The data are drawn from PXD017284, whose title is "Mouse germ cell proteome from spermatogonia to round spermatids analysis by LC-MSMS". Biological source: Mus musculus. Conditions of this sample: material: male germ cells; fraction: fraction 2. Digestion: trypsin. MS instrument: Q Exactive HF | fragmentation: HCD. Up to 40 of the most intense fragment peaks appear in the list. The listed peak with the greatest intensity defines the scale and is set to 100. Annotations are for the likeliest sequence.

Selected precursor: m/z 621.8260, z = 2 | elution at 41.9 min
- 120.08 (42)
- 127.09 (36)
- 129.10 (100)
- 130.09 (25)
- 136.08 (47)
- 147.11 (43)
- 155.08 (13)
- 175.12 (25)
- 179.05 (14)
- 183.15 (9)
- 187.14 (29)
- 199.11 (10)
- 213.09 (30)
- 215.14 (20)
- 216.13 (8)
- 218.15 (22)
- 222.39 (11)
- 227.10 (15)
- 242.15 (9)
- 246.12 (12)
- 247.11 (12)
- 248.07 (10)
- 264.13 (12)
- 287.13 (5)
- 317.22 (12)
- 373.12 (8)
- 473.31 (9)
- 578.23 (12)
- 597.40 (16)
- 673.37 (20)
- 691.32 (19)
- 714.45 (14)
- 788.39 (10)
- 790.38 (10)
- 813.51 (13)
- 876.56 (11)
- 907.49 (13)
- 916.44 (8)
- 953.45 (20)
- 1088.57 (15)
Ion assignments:
127.09,a2
129.10,y1-18
130.09,y1-17
147.11,y1
155.08,b2
218.15,y2
317.22,y3
373.12,int PN(deam)C(cam)
473.31,y5
714.45,y7
813.51,y8
1088.57,y10
ID: GPN(deam)C(cam)VIQGVVAK, 0.99
Modifications: deamidation on N3 and carbamidomethylation on C4
Precursor mass error: -5.1 ppm
Matched intensity: 40%
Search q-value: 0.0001
Precursor neutral mass: 1241.637 Da
Order not shown by the fragments: G1-P2, N3-C4, I6-Q7, G8-V9